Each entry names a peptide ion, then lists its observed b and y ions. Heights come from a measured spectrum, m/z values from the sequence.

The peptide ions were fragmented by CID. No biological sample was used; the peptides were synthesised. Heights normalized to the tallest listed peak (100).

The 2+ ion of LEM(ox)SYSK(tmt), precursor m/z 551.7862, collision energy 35
(243.13,4) b2; (376.28,24) y1; (390.17,14) b3; (430.72,52) y5(2+); (463.31,100) y2; (477.20,8) b4; (495.24,5) y6(2+); (626.37,14) y3
(640.26,35) b5; (713.40,23) y4; (727.30,9) b6; (860.44,10) y5

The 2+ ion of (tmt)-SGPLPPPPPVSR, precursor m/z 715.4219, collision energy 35
(317.20,8) b1; (326.69,1) y6(2+); (374.22,10) b2; (375.22,2) y7(2+); (423.75,3) y8(2+); (458.27,2) y4; (471.28,4) b3; (555.32,8) y5
(557.32,6) y11(2+); (584.36,80) b4; (652.38,10) y6; (681.41,9) b5; (749.43,17) y7; (778.47,4) b6; (846.48,100) y8; (875.52,3) b7
(959.57,3) y9; (1056.62,14) y10; (1113.64,17) y11; (1168.69,2) b10; (1255.72,4) b11

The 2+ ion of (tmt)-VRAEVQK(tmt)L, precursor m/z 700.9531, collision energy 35
(329.24,7) b1; (358.75,5) y4(2+); (456.78,2) b6(2+); (458.79,1) y6(2+); (485.34,17) b2; (489.36,17) y2; (536.84,8) y7(2+); (556.38,7) b3
(617.42,14) y3; (635.41,100) b7(2+); (685.42,43) b4; (716.49,37) y4; (784.49,8) b5; (845.53,8) y5; (912.55,10) b6; (916.57,30) y6
(1072.67,3) y7

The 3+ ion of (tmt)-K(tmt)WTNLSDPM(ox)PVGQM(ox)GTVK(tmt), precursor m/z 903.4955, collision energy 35
(376.28,6) y1; (475.34,3) y2; (494.80,2) b4(2+); (551.34,1) b5(2+); (576.39,3) y3; (581.33,16) y9(2+); (587.43,1) b1; (594.86,2) b6(2+)
(633.41,6) y4; (652.37,100) b7(2+); (703.37,21) y11(2+); (760.89,5) y12(2+); (774.42,15) b9(2+); (780.45,5) y5; (860.94,20) y14(2+); (872.48,25) b11(2+)
(965.02,2) b13(2+); (965.53,17) y7; (988.60,1) b4; (1038.54,6) b14(2+); (1064.60,2) y8; (1101.68,1) b5; (1161.65,8) y9; (1167.11,5) b17(2+)
(1188.71,5) b6; (1303.74,18) b7; (1405.74,20) y11; (1547.83,6) b9

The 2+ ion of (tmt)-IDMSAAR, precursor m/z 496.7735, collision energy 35
(175.12,20) y1; (246.16,3) y2; (317.19,2) y3; (343.25,12) b1; (404.23,6) y4; (458.28,100) b2; (535.27,94) y5; (589.32,12) b3
(650.29,20) y6; (676.35,13) b4; (747.39,37) b5; (818.43,39) b6

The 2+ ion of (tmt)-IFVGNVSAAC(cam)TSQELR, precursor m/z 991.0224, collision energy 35
(288.20,12) y2; (343.25,36) b1; (417.25,6) y3; (482.73,1) y8(2+); (490.32,63) b2; (545.30,10) y4; (561.76,10) y10(2+); (589.39,46) b3
(632.34,12) y5; (646.41,18) b4; (668.32,2) y12(2+); (733.38,20) y6; (760.46,60) b5; (819.90,2) y15(2+); (859.52,50) b6; (893.41,22) y7
(946.56,35) b7; (964.45,35) y8; (1017.59,18) b8; (1035.49,21) y9; (1088.63,17) b9; (1122.52,81) y10; (1221.59,21) y11; (1248.66,14) b10
(1335.63,26) y12; (1349.71,7) b11; (1392.65,100) y13; (1436.74,4) b12; (1491.72,39) y14; (1564.80,6) b13; (1638.79,62) y15; (1693.84,18) b14
(1806.93,5) b15